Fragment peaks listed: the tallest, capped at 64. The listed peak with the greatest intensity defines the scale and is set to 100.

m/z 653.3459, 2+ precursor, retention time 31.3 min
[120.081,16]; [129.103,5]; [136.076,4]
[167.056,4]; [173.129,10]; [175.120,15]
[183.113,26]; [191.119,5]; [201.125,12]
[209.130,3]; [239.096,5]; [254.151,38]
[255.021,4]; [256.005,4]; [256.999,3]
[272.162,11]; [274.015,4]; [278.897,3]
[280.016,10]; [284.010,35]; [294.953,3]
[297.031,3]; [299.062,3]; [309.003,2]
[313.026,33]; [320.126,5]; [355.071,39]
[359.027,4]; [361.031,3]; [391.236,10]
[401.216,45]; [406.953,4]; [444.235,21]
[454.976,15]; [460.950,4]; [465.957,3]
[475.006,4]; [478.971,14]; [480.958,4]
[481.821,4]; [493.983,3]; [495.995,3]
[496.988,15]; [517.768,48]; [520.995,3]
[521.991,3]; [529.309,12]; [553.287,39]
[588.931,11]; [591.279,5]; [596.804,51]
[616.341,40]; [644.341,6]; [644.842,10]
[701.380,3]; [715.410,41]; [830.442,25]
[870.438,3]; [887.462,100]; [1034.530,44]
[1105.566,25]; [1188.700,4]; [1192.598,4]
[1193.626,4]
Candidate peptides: {"LSAFGDVSKPER": "99%"}
Mods: none | Chemical formula: C57H92N16O19 | Calculated monoisotopic mass: 1304.6725 Da | Precursor mass error: +3.7 ppm | Matched intensity: 69% | Bond coverage: 10 of 11 | Taxon: Homo sapiens | Order not shown by the fragments: P10-E11
Explained peaks:
m/z 175.120: y1
m/z 401.216: y3
m/z 529.309: y4
m/z 616.341: y5
m/z 715.410: y6
m/z 830.442: y7
m/z 887.462: y8
m/z 444.235: y8++
m/z 1034.530: y9
m/z 517.768: y9++
m/z 1105.566: y10
m/z 553.287: y10++
m/z 1192.598: y11
m/z 596.804: y11++
m/z 201.125: b2
m/z 272.162: b3
m/z 591.279: b6
m/z 870.438: y8-NH3
m/z 183.113: b2-H2O
m/z 254.151: b3-H2O
m/z 173.129: a2
m/z 644.341: p-H2O++
m/z 320.126: FGD internal
m/z 120.081: Imm-F
m/z 644.842: p-H2O++ iso1

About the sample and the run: Sample: Homo sapiens. Fragmentation method: HCD.